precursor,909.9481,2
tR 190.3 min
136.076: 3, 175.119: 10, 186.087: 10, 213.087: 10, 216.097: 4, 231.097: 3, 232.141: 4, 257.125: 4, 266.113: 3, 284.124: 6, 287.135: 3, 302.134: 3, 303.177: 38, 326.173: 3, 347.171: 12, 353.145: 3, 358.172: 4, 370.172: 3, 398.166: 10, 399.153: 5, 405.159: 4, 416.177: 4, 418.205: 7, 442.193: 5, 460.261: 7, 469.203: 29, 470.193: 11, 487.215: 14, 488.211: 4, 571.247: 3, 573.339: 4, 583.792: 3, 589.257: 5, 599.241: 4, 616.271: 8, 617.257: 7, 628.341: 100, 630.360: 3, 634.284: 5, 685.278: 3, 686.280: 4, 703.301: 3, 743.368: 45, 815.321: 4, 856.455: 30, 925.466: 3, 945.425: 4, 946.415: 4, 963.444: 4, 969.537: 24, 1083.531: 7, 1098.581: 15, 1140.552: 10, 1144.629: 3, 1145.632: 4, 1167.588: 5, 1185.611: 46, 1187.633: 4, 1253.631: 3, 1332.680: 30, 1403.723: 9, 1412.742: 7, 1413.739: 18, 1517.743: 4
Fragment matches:
  175.119 y1
  303.177 y2
  418.205 y3
  628.341 y5
  743.368 y6
  856.455 y7
  969.537 y8
  1098.581 y9
  1185.611 y10
  1332.680 y11
  1403.723 y12
  231.097 b2
  302.134 b3
  416.177 b4
  487.215 b5
  634.284 b6
  963.444 b9
  213.087 b2-H2O
  284.124 b3-H2O
  398.166 b4-H2O
  399.153 b4-NH3
  469.203 b5-H2O
  616.271 b6-H2O
  617.257 b6-NH3
  703.301 b7-H2O
  945.425 b9-H2O
  946.415 b9-NH3
  186.087 internal AN
  257.125 internal ANA
  287.135 internal TAN
  326.173 internal IDP
  358.172 internal TANA
  488.211 b5 M+1
What it could be:
#1 ETANAFSELIDPLDQR: 90%
#2 ETANAFSELIDPIDQR: 5%
These differ only by I and L, which have the same mass.
Modifications: none; Formula: C78H123N21O29; Calculated mass: 1817.8796 Da; Cleavages seen: 13 of 15; Stretches of unproven order: E1-T2, P12-L13

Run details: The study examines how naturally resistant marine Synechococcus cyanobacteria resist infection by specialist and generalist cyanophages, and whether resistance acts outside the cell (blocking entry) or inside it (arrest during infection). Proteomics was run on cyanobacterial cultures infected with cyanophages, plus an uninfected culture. Sample conditions: organism: Synechococcus; treatment: cyanophage infection. Enzyme used for proteolysis: trypsin. The instrument was Q Exactive, and the fragmentation method was HCD.